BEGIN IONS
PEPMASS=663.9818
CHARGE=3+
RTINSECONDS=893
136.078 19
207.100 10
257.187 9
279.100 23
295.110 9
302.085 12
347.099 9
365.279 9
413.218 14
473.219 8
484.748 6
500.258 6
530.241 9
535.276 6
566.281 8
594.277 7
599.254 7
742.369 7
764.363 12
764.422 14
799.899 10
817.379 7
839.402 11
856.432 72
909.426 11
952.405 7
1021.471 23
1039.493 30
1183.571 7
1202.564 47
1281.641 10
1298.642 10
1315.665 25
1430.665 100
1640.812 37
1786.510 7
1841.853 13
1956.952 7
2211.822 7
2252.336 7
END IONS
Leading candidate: KGSRHGSEEAYIDPIAME (strong, 90%)
Mods: none
Molecular formula: C84H132N24O30S
Precursor mass error: -1.3 ppm
Intensity explained: 61%
Order not shown by the fragments: K1-E8, E9-A10, M17-E18
Ion assignments:
136.078  Imm-Y
279.100  y2
764.363  b14(2+)
839.402  b8
856.432  b16(2+)
1021.471  b10-H2O
1039.493  b10
1202.564  b11
1315.665  b12
1430.665  b13
1640.812  b15

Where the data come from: The sample was prepared from Homo sapiens. The sample: run type: fraction series; material: HLA-homozygous B lymphoblastoid cells; medium: RPMI with 15% fetal bovine serum and sodium pyruvate; extract: HLA-DQ-bound peptides (SPVL3 antibody affinity eluate); fraction: RP-HPLC fraction 21. The peptides were measured without protease digestion. Which instrument? TripleTOF 5600.